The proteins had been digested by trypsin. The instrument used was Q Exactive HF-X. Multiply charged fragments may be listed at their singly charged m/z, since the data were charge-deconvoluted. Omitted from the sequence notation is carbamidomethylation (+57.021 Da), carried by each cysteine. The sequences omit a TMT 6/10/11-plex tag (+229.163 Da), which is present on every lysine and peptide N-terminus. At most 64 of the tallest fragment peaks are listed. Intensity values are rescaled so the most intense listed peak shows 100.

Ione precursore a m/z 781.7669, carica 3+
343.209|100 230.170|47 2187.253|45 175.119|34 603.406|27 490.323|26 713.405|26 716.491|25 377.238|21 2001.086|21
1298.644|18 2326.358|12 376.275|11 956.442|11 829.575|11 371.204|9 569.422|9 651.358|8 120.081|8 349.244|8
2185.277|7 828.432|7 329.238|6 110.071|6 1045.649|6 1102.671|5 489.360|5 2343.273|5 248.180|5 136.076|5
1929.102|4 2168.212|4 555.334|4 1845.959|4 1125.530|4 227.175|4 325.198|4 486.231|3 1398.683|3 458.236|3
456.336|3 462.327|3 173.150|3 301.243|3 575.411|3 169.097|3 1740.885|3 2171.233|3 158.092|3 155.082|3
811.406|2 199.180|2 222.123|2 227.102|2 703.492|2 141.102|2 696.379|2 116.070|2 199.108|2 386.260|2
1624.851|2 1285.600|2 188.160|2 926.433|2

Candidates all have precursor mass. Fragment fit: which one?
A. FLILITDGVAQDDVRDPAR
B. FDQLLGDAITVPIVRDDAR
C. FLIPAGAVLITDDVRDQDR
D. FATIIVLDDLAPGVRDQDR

Best fit: A
Tally of matched b and y ions: 15 for A, 2 for B, 5 for C and 3 for D.

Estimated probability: 99%
Assignments:
- 343.209: y3+
- 230.170: tag ion
- 175.119: y1+
- 603.406: b3+
- 490.323: b2+
- 713.405: y6+
- 716.491: b4+
- 377.238: b1+
- 2001.086: b16+
- 1298.644: y12+
- 829.575: b5+
- 371.204: int(DVR)
- 120.081: imm F
- 349.244: a1+
- 828.432: y7+
- 1045.649: b7+
- 1102.671: b8+
- 2343.273: precursor+
- 1125.530: y10-NH3+
- 227.175: int(LI)
- 325.198: y3-H2O+
- 486.231: int(DDVR)
- 458.236: y4+
- 462.327: a2+
- 575.411: a3+
- 169.097: int(PA)
- 1740.885: y16+
- 158.092: y1-NH3+
- 811.406: y7-NH3+
- 199.180: int(LI-CO)
- 141.102: int(PA-CO)
- 696.379: y6-NH3+
- 926.433: y8-NH3+